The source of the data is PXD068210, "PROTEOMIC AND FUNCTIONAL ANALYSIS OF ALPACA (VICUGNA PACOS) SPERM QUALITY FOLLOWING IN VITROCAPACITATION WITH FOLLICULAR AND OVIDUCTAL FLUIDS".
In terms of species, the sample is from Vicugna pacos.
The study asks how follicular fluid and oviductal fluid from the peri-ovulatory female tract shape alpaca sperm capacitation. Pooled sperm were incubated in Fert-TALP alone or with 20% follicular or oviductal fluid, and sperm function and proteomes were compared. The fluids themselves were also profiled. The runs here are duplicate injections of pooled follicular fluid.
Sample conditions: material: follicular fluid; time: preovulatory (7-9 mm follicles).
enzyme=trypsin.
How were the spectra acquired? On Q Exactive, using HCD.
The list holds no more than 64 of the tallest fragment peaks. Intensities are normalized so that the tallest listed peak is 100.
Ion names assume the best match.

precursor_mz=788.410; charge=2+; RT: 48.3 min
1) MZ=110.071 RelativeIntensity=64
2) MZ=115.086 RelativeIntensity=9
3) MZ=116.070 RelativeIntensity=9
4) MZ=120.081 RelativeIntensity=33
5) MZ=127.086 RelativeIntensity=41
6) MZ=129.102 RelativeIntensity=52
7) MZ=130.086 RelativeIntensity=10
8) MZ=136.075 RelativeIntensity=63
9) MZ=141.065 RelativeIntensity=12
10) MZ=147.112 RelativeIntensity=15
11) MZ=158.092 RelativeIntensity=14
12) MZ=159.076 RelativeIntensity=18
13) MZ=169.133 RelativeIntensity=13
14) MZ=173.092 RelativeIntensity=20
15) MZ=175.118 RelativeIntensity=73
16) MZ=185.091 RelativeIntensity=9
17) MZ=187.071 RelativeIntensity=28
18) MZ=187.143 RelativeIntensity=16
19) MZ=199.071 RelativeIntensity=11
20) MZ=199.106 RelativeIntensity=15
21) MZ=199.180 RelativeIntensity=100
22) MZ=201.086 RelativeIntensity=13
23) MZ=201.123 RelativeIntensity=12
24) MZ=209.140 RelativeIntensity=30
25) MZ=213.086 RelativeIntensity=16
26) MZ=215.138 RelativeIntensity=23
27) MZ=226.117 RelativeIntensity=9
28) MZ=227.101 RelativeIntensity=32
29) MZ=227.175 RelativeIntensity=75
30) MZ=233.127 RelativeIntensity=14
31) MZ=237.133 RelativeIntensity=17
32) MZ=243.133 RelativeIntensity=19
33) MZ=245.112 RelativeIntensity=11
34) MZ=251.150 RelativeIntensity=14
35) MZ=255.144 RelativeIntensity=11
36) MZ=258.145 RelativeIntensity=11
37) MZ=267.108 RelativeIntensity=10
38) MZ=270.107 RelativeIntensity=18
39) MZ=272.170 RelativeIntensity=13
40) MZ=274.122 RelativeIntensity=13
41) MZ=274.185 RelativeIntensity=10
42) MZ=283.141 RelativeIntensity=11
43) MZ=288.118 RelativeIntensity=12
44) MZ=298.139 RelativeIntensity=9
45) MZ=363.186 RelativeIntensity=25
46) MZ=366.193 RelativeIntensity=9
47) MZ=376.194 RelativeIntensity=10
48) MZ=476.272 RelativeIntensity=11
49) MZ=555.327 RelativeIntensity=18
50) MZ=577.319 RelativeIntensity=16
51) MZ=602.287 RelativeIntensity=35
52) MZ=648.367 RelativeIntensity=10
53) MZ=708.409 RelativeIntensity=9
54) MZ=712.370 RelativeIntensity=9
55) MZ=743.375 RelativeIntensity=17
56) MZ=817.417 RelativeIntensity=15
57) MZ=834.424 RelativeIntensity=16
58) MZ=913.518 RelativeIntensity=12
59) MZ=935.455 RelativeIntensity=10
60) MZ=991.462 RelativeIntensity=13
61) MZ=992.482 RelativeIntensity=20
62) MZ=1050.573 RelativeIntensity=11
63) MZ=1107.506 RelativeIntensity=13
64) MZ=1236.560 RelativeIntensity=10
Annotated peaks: [(199.18, "a2"), (227.18, "b2"), (129.10, "y1-H2O"), (363.19, "y3"), (992.48, "y10"), (270.11, "int TGE-H2O"), (834.42, "y8"), (577.32, "y5"), (147.11, "y1"), (1107.51, "y11"), (288.12, "int TGE"), (476.27, "y4"), (258.15, "y2-H2O"), (935.46, "y9"), (648.37, "y6"), (1236.56, "y12"), (130.09, "y1-NH3")]
First choice: ILIEDGTGEATLSQ[+0.9840]K
P(correct): 0.98
Modifications: deamidation on Q14
Formula: C67H114N16O27
Theoretical neutral mass: 1574.8039 Da
Intensity explained: 32%
Cleavages seen: 11 of 14
Protein match: Complement C3 (C3, A0A6I9IV73)
Protein positions: 289-303
Taxon: Vicugna pacos
Observed mass: 1574.805 Da
Order taken from the database: G8-E9, S13-Q14